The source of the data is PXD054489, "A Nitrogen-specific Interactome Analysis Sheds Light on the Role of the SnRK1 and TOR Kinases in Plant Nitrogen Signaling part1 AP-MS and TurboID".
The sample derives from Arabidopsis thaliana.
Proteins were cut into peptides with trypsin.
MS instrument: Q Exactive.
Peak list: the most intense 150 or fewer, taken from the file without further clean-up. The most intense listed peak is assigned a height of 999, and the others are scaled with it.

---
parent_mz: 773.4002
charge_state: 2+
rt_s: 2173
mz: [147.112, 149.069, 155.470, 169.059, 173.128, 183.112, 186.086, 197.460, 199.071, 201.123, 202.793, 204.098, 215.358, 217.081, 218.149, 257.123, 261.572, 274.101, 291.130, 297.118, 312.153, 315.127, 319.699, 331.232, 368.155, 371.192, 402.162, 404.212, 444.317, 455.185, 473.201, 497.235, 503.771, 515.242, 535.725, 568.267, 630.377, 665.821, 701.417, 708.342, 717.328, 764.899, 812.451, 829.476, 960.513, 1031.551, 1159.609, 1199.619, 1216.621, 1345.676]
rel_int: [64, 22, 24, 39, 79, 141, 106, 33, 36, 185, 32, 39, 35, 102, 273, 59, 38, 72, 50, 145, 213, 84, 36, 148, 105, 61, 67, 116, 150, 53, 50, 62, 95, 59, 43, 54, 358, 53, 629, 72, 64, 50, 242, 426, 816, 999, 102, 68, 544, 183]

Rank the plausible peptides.
LSEGQAMQAGELIAK
Reliability: 99%

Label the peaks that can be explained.
147.11 (y1), 218.15 (y2), 331.23 (y3), 444.32 (y4), 630.38 (y6), 701.42 (y7), 829.48 (y8), 960.51 (y9), 1031.55 (y10), 1159.61 (y11), 1216.62 (y12), 1345.68 (y13), 201.12 (b2), 515.24 (b5), 812.45 (y8-NH3), 708.34 (y14-NH3^2), 183.11 (b2-H2O), 312.15 (b3-H2O), 497.24 (b5-H2O), 568.27 (b6-H2O), 173.13 (a2), 186.09 (internal GQ), 199.07 (internal SE-H2O), 217.08 (internal SE), 257.12 (internal GQA), 274.10 (internal SEG), 297.12 (internal EGQ-H2O), 315.13 (internal EGQ), 371.19 (internal AGEL), 402.16 (internal SEGQ)

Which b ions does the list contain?
b2 and b5.

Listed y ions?
y1, y2, y3, y4, y6, y7, y8, y9, y10, y11, y12 and y13.

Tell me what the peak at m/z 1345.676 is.
The identity of the m/z 1345.676 peak is y13: the last 13 residues (EGQAMQAGELIAK), charge 1+.

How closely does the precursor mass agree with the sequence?
From the calculated m/z, 773.4007, an error of -0.6 ppm follows.